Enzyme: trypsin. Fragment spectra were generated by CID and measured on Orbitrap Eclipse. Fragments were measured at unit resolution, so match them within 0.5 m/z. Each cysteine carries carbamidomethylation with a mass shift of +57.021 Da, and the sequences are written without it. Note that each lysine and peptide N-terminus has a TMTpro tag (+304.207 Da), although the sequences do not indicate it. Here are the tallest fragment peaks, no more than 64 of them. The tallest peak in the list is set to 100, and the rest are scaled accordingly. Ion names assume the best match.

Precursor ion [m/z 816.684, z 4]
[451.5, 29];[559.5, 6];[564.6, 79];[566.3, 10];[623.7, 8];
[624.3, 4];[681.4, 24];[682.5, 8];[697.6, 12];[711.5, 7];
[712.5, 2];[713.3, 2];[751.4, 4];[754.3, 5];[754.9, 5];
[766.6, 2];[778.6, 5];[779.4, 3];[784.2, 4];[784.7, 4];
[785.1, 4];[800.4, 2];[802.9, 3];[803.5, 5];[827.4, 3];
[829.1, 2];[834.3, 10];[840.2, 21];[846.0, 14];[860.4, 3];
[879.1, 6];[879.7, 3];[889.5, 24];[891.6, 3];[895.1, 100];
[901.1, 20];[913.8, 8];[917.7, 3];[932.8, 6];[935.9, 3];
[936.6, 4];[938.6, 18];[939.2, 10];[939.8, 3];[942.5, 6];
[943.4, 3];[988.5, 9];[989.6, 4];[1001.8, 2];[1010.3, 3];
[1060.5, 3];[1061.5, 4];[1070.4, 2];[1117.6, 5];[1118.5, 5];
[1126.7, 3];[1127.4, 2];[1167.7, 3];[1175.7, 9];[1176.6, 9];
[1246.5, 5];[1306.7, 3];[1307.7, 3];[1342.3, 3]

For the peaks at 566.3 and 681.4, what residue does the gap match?
Here the gap is 115.1, a match for aspartate (D) with its residue mass of 115.0.

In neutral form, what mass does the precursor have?
Multiplying (m/z − 1.00728) by 4 gives a neutral mass of 3262.707 Da.

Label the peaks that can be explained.
mz,ion
451.5,y1 +K
564.6,y2 +I
711.5,y3 +F
913.8,y5 +TT
879.1,y12^2+
566.3,b2 +NF
681.4,b3 +D
778.6,b4 +P
988.5,b6 +PI
697.6,b9^2+ +EEF
1126.7,b16^2+
682.5,b3 isotope
712.5,y3 isotope
989.6,b6 isotope

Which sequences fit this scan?
NFDPPIEEFNDPYQQLVTTFIK (firm, 99%)

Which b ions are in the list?
b2, b3, b4, b6, b9 and b16.